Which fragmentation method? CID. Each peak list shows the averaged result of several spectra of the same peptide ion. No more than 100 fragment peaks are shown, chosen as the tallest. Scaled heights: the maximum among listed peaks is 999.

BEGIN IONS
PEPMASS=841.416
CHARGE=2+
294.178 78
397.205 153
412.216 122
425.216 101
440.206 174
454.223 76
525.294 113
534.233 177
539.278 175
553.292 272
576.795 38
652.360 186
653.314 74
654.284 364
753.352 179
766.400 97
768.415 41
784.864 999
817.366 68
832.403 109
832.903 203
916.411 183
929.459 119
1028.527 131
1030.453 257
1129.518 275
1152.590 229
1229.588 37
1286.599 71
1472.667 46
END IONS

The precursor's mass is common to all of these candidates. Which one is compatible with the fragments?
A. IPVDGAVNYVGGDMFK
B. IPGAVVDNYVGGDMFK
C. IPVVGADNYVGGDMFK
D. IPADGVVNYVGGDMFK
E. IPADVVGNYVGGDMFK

D

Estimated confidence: 0.99
Peak annotations: {"294.178": "y2", "397.205": "b4", "425.216": "y3", "440.206": "int(PADGV)", "454.223": "b5", "525.294": "a6", "539.278": "int(PADGVV)", "553.292": "b6", "652.360": "b7", "654.284": "y6", "753.352": "y7", "766.400": "b8", "784.864": "y15++", "832.403": "precursor-H2O++", "832.903": "precursor-NH3++", "916.411": "y8", "929.459": "b9", "1028.527": "b10", "1030.453": "y9", "1129.518": "y10"}